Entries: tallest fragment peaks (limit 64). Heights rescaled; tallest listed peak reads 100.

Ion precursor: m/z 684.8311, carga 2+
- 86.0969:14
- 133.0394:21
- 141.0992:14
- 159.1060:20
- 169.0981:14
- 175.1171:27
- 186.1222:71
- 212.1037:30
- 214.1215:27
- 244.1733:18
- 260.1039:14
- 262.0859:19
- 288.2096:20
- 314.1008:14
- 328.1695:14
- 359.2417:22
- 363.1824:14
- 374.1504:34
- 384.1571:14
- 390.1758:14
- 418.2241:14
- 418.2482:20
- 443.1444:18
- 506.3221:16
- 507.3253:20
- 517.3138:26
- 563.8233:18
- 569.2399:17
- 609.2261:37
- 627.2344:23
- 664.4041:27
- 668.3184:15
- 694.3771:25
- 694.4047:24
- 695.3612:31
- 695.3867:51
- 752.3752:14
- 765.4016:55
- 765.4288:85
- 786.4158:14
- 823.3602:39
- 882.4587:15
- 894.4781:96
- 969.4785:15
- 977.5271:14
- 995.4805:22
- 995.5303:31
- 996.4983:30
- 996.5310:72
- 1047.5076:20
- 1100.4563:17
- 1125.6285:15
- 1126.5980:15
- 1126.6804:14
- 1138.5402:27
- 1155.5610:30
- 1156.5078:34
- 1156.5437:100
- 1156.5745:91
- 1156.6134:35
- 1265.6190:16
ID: NVC(+57.02)TEAGMFAIR
Conf.: confident
Mods: carbamidomethylation on C3
Calculated monoisotopic mass: 1367.6326 Da
Error: +11.0 ppm
Intensity explained: 17%
Bonds covered: 6 of 11
Precursor neutral mass: 1367.648 Da
Order taken from the database: N1-V2, T4-E5, G7-F9, A10-I11
Identified fragments:
L/I immonium 86.0969
y(1) 175.1171
a(2) 186.1222
b(2) 214.1215
y(3) 359.2417
b(3) 374.1504
y(6) 694.3771
y(7) 765.4016
y(9) 995.4805

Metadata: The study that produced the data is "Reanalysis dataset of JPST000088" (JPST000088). The sample was prepared from Homo sapiens. Enzyme used for proteolysis: trypsin. The instrument used was TripleTOF 5600.